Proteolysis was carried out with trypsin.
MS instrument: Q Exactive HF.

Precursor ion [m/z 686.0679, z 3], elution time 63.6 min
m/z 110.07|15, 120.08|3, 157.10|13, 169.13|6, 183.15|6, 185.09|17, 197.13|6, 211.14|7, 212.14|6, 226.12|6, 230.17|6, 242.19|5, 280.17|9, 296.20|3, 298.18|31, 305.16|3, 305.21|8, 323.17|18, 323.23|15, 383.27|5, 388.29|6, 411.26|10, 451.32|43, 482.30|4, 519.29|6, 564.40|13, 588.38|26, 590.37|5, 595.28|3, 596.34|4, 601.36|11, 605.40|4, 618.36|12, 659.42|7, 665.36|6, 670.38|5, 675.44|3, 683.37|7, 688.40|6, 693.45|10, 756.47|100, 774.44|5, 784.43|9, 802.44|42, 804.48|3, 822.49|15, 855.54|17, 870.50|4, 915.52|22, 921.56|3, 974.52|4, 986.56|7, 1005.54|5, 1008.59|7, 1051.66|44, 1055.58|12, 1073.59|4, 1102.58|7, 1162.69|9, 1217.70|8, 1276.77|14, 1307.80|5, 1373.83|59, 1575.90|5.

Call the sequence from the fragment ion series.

The precursor's neutral mass is 2055.182 Da, given m/z 686.0679 and charge 3+.

y series from the C-terminal end, starting value H2O + H+ (19.018):
y1 451.32: +432.30 = K(+304.21)
y2 588.38: +137.06 = H
y3 659.42: +71.04 = A
y4 756.47: +97.05 = P
y5 855.54: +99.07 = V
y7 1051.66: +196.12 = a gap, perhaps P + V
y9 1276.77: +225.11 = a gap, perhaps P + Q
y10 1373.83: +97.06 = P
From the final y ion to the full peptide (MH+): 682.36 = a gap (residues unknown)

From the N-terminus, the b series, with one proton (1.007) as its origin:
b2 185.09: +184.08 = a gap, perhaps P + S
b3 298.18: +113.09 = L/I
b4 411.26: +113.08 = L/I
b5 482.30: +71.04 = A
b? 596.34: +114.04 = maybe N, or G + G
b? 683.37: +87.03 = S
b? 1005.54: +322.17 = a gap (residues unknown)

Putting the steps together: [184.08]LLA[114.04]SP[225.11][196.12]VPAHK(tmtpro). This is not a full sequence. Read L as L or I.

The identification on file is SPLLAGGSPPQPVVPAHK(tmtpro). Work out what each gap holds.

184.08 = SP (calculated 184.085)
114.04 = GG (calculated 114.043)
225.11 = PQ (calculated 225.111)
196.12 = PV (calculated 196.121)
Its calculated mass is 2055.180 Da, and the precursor gives 2055.182.

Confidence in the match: very strong
Fragment matches: 110.07 Imm-H | 157.10 a2 | 169.13 internal PV-CO | 183.15 internal PL-CO | 185.09 b2 | 197.13 internal PV | 211.14 internal PL | 226.12 internal PQ | 280.17 b3-H2O | 296.20 internal PVV | 298.18 b3 | 305.21 whole tag | 323.17 internal PPQ | 383.27 a4 | 411.26 b4 | 451.32 y1 | 482.30 b5 | 519.29 internal PPQPV | 588.38 y2 | 590.37 y8(2+) | 596.34 b7 | 618.36 internal PPQPVV | 659.42 y3 | 665.36 b8-H2O | 683.37 b8 | 756.47 y4 | 855.54 y5 | 1005.54 b11 | 1051.66 y7 | 1162.69 y8-NH3 | 1276.77 y9 | 1373.83 y10